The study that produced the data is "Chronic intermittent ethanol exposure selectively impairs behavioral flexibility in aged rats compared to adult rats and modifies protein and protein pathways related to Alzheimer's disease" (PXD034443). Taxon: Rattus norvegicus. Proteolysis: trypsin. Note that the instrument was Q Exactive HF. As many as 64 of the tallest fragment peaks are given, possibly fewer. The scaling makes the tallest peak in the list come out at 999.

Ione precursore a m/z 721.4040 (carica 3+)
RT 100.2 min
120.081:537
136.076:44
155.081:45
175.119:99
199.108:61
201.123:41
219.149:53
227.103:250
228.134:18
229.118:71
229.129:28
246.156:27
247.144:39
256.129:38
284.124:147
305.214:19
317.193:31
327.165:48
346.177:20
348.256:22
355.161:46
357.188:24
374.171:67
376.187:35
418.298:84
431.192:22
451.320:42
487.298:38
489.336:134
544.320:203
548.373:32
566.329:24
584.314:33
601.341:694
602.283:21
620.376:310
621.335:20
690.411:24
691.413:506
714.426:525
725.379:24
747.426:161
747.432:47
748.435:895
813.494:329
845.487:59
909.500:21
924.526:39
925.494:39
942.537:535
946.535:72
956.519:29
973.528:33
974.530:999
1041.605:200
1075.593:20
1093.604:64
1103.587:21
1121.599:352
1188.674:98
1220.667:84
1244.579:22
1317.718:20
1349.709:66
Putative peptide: [TMTpro]-LAMAGPEFVEVIGGLGAAR (99%)
Modified residues: a TMTpro tag on the N-terminus
Elemental formula: C91[13C]7H161N23[15N]2O27S
Mass error: +0.5 ppm
From protein: Mitochondrial inner membrane m-AAA protease component paraplegin (Spg7, Q7TT47)
Location: 371-389
Protein's organism: Rattus norvegicus
Observed mass: 2161.190 Da
Residues whose order the peaks leave open: L15-G16
Ion assignments: {"120.081": "imm F", "155.081": "int GP", "175.119": "y1", "199.108": "int PE-28", "201.123": "int VE-28", "219.149": "int FV-28", "227.103": "int PE", "228.134": "int IGG", "229.118": "int VE", "229.129": "y2-17", "246.156": "y2", "247.144": "int FV", "284.124": "int GPE", "305.214": "whole tag", "317.193": "y3", "355.161": "int AGPE", "357.188": "y4-17", "374.171": "int PEF", "376.187": "int EFV", "418.298": "b1", "431.192": "int GPEF", "487.298": "y5", "489.336": "b2", "544.320": "y6", "584.314": "y7-17", "601.341": "y7", "602.283": "int PEFVE", "620.376": "b3", "691.413": "b4", "714.426": "y8", "748.435": "b5", "813.494": "y9", "845.487": "b6", "924.526": "y10-18", "942.537": "y10", "946.535": "a7", "956.519": "b7-18", "974.530": "b7", "1041.605": "y11", "1093.604": "a8", "1103.587": "b8-18", "1121.599": "b8", "1188.674": "y12", "1220.667": "b9", "1317.718": "y13", "1349.709": "b10"}